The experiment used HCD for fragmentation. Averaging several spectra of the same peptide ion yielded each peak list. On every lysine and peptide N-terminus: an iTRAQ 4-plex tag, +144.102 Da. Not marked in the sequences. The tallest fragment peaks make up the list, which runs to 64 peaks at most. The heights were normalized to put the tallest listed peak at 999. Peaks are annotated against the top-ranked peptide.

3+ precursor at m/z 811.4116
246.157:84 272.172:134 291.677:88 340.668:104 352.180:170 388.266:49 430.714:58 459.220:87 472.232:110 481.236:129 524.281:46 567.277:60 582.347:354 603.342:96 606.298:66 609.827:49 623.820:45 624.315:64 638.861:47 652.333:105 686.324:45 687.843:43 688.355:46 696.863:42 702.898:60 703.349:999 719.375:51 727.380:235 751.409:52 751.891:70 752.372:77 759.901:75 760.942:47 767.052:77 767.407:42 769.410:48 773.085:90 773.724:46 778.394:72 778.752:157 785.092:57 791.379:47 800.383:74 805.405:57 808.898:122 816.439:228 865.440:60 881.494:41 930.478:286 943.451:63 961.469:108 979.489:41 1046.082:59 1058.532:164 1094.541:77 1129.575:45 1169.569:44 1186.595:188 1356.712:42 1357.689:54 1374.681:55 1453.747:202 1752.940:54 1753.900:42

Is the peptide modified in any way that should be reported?
Yes, record phosphorylation on T4.

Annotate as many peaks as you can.
| m/z | ion |
|---|---|
| 272.172 | y2 |
| 606.298 | y5 |
| 703.349 | y6 |
| 352.180 | y6++ |
| 816.439 | y7 |
| 930.478 | y8 |
| 1058.532 | y9 |
| 1129.575 | y10 |
| 1186.595 | y11 |
| 1356.712 | y13 |
| 1453.747 | y14 |
| 727.380 | y14++ |
| 246.157 | b1 |
| 340.668 | b4++ |
| 979.489 | b7 |
| 567.277 | b9++ |
| 623.820 | b10++ |
| 652.333 | b11++ |
| 1374.681 | b12 |
| 687.843 | b12++ |
| 751.891 | b13++ |
| 808.898 | b14++ |
| 865.440 | b15++ |
| 686.324 | y6-NH3 |
| 1169.569 | y11-NH3 |
| 582.347 | b4-H3PO4 |
| 291.677 | b4-H3PO4++ |
| 430.714 | b6-H2O++ |
| 881.494 | b7-H3PO4 |
| 961.469 | b7-H2O |
| 481.236 | b7-H2O++ |
| 603.342 | b11-H3PO4++ |
| 1357.689 | b12-NH3 |
| 638.861 | b12-H3PO4++ |
| 702.898 | b13-H3PO4++ |
| 759.901 | b14-H3PO4++ |
| 800.383 | b14-NH3++ |
| 778.752 | parent-H3PO4+++ |
| 805.405 | parent-H2O+++ |
| 524.281 | internal PGLGAQ |
| 624.315 | b10++ 13C |
| 688.355 | b12++ 13C |

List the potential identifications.
TPRT[Phospho]PTTPGLGAQNLPNGYPR (fairly confident, 90%) / T[Phospho]PRTPTTPGLGAQNLPNGYPR (doubtful, 10%)
Too few site-determining ions to place the modification firmly.